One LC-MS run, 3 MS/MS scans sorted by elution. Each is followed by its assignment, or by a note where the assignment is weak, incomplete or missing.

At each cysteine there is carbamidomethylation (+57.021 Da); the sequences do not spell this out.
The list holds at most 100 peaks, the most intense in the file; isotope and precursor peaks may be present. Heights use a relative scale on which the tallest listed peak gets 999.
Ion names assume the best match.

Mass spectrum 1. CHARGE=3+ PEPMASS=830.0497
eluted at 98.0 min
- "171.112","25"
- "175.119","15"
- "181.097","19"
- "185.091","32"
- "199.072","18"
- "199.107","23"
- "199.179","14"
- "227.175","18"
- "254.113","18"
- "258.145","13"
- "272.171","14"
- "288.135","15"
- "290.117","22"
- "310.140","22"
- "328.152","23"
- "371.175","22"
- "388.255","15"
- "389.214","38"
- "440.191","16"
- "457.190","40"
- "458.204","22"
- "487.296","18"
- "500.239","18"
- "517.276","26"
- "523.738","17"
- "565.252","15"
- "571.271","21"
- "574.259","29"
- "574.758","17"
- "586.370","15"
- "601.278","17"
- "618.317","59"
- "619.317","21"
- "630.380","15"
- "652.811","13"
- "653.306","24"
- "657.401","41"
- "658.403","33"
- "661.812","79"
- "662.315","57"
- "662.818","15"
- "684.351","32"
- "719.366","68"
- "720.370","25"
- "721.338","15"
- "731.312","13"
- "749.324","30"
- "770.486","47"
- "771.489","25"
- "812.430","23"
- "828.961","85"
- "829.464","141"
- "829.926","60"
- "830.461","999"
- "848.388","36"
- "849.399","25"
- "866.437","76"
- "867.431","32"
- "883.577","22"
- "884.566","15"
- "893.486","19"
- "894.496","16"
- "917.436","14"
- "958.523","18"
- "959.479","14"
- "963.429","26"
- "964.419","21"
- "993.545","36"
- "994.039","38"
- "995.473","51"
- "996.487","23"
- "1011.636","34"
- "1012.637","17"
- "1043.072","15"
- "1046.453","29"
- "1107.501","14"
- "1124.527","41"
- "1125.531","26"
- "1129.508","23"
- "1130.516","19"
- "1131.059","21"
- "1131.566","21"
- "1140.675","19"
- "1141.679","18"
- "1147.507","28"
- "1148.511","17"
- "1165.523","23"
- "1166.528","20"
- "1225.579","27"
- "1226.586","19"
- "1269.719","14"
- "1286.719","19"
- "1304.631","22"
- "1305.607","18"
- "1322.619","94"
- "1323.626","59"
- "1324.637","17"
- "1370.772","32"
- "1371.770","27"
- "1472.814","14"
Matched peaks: no assignments
Potential peptides: not identified
Neutral mass: 2487.127 Da

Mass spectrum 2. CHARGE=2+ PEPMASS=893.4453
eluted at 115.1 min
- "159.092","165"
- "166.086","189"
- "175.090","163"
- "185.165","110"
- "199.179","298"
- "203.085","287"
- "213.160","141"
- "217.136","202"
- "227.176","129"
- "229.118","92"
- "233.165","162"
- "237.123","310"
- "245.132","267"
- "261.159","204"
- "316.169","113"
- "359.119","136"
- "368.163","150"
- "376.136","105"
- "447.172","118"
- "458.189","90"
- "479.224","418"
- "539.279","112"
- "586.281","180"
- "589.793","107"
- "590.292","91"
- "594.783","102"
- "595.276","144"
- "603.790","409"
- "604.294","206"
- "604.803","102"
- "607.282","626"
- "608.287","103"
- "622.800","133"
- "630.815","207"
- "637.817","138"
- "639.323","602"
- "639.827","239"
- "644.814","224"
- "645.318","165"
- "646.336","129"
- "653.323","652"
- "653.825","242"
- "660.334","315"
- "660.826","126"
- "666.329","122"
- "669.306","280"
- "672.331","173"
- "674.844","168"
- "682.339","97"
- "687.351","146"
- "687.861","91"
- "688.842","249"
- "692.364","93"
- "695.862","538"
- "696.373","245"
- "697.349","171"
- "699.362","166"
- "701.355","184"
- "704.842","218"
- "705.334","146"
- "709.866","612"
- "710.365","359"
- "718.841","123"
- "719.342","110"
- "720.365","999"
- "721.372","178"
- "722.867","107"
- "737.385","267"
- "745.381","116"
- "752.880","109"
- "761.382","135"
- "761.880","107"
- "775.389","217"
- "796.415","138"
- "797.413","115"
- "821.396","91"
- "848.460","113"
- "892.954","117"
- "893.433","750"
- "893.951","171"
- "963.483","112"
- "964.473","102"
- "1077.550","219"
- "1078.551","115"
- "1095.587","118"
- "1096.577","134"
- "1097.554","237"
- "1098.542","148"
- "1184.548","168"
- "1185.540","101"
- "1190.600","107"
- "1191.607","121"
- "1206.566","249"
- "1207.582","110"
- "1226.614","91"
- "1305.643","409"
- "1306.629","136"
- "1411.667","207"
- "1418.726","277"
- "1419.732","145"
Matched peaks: no assignments
Potential peptides: unidentified
Neutral mass: 1784.876 Da

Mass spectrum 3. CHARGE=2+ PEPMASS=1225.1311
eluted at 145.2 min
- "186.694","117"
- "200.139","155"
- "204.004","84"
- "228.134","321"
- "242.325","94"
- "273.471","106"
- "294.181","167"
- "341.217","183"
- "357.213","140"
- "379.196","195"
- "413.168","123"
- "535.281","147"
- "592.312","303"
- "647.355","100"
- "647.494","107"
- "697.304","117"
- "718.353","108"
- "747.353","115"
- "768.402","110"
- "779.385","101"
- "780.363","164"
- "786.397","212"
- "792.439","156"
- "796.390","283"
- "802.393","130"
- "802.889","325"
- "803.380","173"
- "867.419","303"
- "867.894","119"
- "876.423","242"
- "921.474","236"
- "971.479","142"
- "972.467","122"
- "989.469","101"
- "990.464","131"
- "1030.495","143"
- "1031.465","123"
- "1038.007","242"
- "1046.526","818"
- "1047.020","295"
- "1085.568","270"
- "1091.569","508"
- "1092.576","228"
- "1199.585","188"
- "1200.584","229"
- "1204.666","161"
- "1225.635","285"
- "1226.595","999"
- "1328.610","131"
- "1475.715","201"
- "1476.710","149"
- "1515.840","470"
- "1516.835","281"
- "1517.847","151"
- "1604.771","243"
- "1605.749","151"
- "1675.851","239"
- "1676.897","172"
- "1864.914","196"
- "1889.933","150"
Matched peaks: no assignments
Potential peptides: none found
Neutral mass: 2448.248 Da

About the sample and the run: This sample is of Cricetulus griseus origin. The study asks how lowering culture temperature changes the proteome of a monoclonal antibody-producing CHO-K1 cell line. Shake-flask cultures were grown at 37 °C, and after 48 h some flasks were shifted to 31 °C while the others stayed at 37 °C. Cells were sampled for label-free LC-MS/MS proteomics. Sample conditions: strain: CHO-K1 (monoclonal antibody producing); material: cells; medium: SFM-II; treatment: 37 °C (no shift). Digestion: trypsin. For these measurements the instrument was Orbitrap Eclipse and fragmentation was done by HCD.